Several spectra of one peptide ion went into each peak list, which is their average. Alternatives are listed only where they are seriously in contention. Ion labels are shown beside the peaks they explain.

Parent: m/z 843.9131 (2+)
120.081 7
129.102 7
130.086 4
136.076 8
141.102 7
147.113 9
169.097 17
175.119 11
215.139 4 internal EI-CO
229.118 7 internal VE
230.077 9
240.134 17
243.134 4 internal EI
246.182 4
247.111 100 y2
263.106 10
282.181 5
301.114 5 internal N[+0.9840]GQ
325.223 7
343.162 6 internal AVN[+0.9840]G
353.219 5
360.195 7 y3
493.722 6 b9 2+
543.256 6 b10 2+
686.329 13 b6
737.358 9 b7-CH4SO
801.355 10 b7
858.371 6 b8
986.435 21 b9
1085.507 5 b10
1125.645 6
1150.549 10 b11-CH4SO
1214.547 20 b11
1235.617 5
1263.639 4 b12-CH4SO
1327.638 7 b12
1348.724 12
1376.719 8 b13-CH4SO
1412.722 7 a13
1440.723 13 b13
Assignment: DRPM[+15.9949]AVN[+0.9840]GQVEILPM (99%)
Backbone bonds with an ion: 8 of 14; From protein: Dihydrolipoyllysine-residue succinyltransferase component of 2-oxoglutarate dehydrogenase complex (sucB, P0AFG6); Protein positions: 353-367; Species: Escherichia coli; Stretches of unproven order: D1-V6, P14-M15

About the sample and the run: The sample was obtained from Escherichia coli. The peptide ions were fragmented by HCD.